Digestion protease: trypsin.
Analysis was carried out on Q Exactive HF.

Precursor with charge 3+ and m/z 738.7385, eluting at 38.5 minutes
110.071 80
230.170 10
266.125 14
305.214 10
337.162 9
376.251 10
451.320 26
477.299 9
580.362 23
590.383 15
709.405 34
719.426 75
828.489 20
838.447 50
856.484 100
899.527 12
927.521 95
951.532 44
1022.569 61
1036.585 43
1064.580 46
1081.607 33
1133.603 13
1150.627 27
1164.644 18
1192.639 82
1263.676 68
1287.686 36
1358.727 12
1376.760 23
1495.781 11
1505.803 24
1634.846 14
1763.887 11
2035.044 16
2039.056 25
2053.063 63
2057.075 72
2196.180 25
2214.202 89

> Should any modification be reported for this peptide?
Yes, it has a TMTpro tag on the N-terminus and a TMTpro tag on K14.

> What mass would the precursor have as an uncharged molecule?
Evaluating 3 × (m/z − 1.00728) gives 2213.194 Da.

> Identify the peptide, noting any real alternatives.
[TMTpro]-ATLEHAHQALEEEK[TMTpro] 99%

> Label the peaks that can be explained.
451.320: y1 +K[TMTpro], 580.362: y2 +E, 709.405: y3 +E, 838.447: y4 +E, 951.532: y5 +L, 1022.569: y6 +A, 1150.627: y7 +Q, 1287.686: y8 +H, 1358.727: y9 +A, 1495.781: y10 +H, 376.251: b1 +[TMTpro]-A, 477.299: b2 +T, 590.383: b3 +L, 719.426: b4 +E, 856.484: b5 +H, 927.521: b6 +A, 1064.580: b7 +H, 1192.639: b8 +Q, 1263.676: b9 +A, 1376.760: b10 +L, 1505.803: b11 +E, 1634.846: b12 +E, 1763.887: b13 +E, 1133.603: y7-NH3, 828.489: a5, 899.527: a6, 1036.585: a7, 1164.644: a8, 2214.202: p, 266.125: int HQ, 337.162: int AHQ, 110.071: imm. H, 305.214: cleaved tag

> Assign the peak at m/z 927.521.
Ion b6 is the peak at m/z 927.521: the first 6 residues (ATLEHA), charge 1+.

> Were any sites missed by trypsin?
The peptide contains none.

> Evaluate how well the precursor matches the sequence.
Using the theoretical m/z of 738.7385, one obtains an error of 0.0 ppm.